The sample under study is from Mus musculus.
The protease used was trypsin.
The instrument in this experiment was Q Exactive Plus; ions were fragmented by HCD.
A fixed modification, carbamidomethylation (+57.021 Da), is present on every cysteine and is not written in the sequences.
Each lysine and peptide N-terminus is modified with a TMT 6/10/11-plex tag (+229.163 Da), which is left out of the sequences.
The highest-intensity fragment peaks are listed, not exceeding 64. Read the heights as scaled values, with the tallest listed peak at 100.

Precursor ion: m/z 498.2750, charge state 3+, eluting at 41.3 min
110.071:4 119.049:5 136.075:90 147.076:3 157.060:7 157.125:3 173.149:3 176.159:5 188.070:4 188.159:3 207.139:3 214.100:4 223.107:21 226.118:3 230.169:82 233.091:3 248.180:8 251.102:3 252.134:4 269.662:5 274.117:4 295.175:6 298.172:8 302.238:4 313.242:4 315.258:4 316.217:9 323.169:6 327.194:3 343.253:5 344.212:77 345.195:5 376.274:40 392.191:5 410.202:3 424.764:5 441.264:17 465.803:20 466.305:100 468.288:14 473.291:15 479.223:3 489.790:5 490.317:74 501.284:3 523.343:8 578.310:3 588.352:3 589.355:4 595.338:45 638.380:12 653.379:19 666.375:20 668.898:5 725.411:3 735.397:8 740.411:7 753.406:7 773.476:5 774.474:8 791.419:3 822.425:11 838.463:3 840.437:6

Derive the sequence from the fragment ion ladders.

Given a precursor m/z of 498.2750 and a charge of 3+, the neutral mass equals 1491.803 Da.

y ladder (C-terminus first), start = water + proton (19.018):
y1 376.274: +357.256 = K(+229.16)
y2 490.317: +114.043 = N
y3 653.379: +163.062 = Y
y4 740.411: +87.032 = S
From the last y ion to the whole peptide (MH+): 752.40 = an open gap

b ladder, starting at 1.007 for a proton, read from the N-terminus:
b1 344.212: +343.205 = N with the terminal +229.16
b2 441.264: +97.052 = P
b4 595.338: +154.074 = a gap consistent with G + P
b5 666.375: +71.037 = A
b6 753.406: +87.031 = S
b7 840.437: +87.031 = S
Subtracting water and the last b ion from MH+: 634.36 = an open gap

So far the sequence reads NP{154.074}ASSYNK, with masses in place of the unread parts.

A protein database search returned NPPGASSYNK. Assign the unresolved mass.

The gap of 154.074 is PG, calculated 154.074.
Its calculated mass is 1491.809 Da, and the precursor gives 1491.803.

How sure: 99%
Ions assigned:
136.08  Y immonium
230.17  intact tag
344.21  b1
490.32  y2
595.34  b4
376.27  y1
223.11  internal SY-CO
666.38  b5
653.38  y3
441.26  b2
473.29  y2-NH3
638.38  a5
822.43  b7-H2O
316.22  a1
735.40  b6-H2O
753.41  b6
740.41  y4
323.17  internal PPGA
840.44  b7
252.13  internal PPG
226.12  internal PGA
410.20  internal PPGAS
233.09  internal SY-H2O
578.31  b4-NH3
251.10  internal SY
725.41  a6
327.19  y3^2